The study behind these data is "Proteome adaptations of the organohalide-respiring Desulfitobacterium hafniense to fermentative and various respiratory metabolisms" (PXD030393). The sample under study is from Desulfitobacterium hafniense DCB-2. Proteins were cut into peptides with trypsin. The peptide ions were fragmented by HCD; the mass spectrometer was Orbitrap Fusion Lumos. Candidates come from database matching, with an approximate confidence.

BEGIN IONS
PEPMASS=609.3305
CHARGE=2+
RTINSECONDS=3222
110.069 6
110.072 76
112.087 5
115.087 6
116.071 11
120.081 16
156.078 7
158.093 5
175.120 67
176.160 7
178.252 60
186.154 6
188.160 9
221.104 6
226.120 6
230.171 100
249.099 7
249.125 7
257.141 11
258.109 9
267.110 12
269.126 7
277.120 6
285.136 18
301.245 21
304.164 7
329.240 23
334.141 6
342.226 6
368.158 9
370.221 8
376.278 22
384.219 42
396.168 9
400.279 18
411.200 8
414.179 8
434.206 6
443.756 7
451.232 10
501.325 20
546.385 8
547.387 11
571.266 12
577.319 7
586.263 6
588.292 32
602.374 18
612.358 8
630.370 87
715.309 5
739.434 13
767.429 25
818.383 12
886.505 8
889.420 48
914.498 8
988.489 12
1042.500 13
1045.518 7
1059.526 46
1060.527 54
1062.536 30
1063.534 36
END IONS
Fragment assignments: 110.072 is H immonium; 112.087 is R-NH3 immonium; 120.081 is F immonium; 158.093 is y(1)-NH3; 175.120 is y(1); 230.171 is cleaved tag; 249.099 is internal EH-H2O; 249.125 is internal FE-CO; 257.141 is internal HF-CO; 267.110 is internal EH; 277.120 is internal FE; 285.136 is internal HF; 301.245 is a(1); 304.164 is y(2); 329.240 is b(1); 368.158 is internal TEH; 384.219 is b(5) 2+; 396.168 is internal EHF-H2O; 400.279 is b(2); 414.179 is internal EHF; 434.206 is y(3)-NH3; 451.232 is y(3); 501.325 is b(3); 571.266 is y(4)-NH3; 588.292 is y(4); 602.374 is a(4); 612.358 is b(4)-H2O; 630.370 is b(4); 739.434 is a(5); 767.429 is b(5); 818.383 is y(6); 886.505 is a(6); 889.420 is y(7); 914.498 is b(6)
Proposed peptide: (+229.16)-VATEHFER
Est. probability: 0.99
PTMs: a TMT 6/10/11-plex tag on the N-terminus; Monoisotopic mass: 1216.6403 Da; Error: +5.0 ppm; Cleavages seen: 7 of 7; Protein match: tRNA-dihydrouridine synthase (Dhaf_0161, B8FZE6); Order not fixed by the main ion series: none